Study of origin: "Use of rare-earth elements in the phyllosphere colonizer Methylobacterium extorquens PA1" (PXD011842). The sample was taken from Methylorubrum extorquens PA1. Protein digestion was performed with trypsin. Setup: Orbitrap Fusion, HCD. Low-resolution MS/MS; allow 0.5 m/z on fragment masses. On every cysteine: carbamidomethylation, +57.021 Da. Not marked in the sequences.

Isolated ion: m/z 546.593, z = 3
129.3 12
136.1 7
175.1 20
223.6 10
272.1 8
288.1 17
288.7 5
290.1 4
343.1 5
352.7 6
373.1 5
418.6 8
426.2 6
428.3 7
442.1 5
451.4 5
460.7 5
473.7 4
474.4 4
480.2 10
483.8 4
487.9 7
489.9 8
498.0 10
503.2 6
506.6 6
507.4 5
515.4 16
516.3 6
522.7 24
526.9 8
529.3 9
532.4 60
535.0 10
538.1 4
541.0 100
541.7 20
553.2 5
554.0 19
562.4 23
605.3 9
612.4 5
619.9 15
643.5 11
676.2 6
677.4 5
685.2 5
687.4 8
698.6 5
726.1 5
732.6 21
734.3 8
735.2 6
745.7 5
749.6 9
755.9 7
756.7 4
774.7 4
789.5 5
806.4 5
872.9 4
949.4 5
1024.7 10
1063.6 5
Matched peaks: immonium Y (136.1), y1 (175.1), y3^2 (223.6), y4^2 (288.1), y2 (290.1), y3-H2O (428.3), b4 (515.4), b4 isotope (516.3), b8^2 (532.4), prec-H2O^3 (541.0), y8^2 (562.4), y9^2 (619.9), b5 (643.5), y5-NH3 (687.4), b11^2 (732.6), b6 (806.4), b8 (1063.6)
Putative peptide: (carb)-SRIDQYQEERDR - 65%; alternatively something unlisted - 35%
Observed mass: 1636.757 Da